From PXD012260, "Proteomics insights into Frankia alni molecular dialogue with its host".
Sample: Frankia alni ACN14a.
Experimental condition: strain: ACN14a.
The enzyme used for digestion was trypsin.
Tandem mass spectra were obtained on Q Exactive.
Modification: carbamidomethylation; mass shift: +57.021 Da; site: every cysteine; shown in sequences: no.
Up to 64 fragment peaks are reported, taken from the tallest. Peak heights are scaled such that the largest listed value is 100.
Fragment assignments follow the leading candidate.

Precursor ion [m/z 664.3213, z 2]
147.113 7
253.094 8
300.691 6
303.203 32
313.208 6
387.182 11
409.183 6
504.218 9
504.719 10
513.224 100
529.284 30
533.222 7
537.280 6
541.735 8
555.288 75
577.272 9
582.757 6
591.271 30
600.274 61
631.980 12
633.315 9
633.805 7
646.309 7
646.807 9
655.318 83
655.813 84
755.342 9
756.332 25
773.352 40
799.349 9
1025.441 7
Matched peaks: 147.113: y1, 253.094: int DH, 303.203: y3, 313.208: b2, 387.182: b6^2, 409.183: int HDGV, 504.218: b8-H2O^2, 504.719: b8-H2O^2 M+1, 513.224: b8^2, 529.284: b4, 533.222: b9-NH3^2, 537.280: y5-H2O, 541.735: b9^2, 555.288: y5, 577.272: y10-H2O^2, 582.757: b10-NH3^2, 591.271: b10^2, 655.318: precursor-H2O^2, 655.813: precursor-NH3^2, 755.342: b6-H2O, 756.332: b6-NH3, 773.352: b6, 799.349: y7, 1025.441: b8
Putative peptide: RRTDEDHDGVK, probability 99%
Chemical formula: C52H86N20O21; Matched intensity: 85%; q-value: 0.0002; From protein: Glycosyl transferase (FRAAL1901, Q0RPI0); Taxon: Frankia alni; Precursor neutral mass: 1326.628 Da; Residues whose order the peaks leave open: T3-D4, E5-D6, H7-D8